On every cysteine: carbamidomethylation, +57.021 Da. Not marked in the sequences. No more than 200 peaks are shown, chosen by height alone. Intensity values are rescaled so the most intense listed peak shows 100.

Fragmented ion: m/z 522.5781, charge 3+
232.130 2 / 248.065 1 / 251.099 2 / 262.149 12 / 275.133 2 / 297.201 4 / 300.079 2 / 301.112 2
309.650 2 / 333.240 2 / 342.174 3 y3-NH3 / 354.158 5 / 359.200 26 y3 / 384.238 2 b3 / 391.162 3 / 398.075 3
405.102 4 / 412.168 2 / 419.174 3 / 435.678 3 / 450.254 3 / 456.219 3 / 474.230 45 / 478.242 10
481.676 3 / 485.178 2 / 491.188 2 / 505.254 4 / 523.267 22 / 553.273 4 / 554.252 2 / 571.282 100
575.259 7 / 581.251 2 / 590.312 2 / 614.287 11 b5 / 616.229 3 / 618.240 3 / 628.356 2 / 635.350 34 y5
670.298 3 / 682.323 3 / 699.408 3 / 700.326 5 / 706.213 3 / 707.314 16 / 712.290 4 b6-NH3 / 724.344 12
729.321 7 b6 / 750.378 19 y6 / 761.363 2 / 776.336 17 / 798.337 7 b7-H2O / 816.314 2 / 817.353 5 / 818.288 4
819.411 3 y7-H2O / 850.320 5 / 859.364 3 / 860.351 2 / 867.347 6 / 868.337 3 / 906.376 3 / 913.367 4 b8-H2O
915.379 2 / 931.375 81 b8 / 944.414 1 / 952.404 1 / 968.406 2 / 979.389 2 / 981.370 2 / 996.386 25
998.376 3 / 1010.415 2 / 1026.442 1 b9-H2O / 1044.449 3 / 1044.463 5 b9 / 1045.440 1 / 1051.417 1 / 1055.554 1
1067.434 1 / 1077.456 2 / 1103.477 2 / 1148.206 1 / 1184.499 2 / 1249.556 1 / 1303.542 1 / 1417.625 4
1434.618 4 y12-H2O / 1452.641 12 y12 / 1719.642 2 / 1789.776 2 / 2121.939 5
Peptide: LNRDDDSDLYSPR (very high, 99%)
Modifications: none; Mass error: +0.5 ppm; Bonds covered: 8 of 12; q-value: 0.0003; Order not fixed by the main ion series: N2-R3, S11-R13

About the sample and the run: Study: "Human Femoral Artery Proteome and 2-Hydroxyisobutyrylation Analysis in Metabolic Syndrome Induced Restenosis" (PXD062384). Organism(s): Homo sapiens. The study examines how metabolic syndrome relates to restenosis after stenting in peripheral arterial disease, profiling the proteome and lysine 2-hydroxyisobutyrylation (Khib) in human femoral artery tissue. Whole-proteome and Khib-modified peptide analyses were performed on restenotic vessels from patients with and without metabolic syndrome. The proteins had been digested by trypsin. Mass spectrometer used: timsTOF Pro. Fragment m/z values are singly charged equivalents where a charge could be assigned, and as recorded otherwise.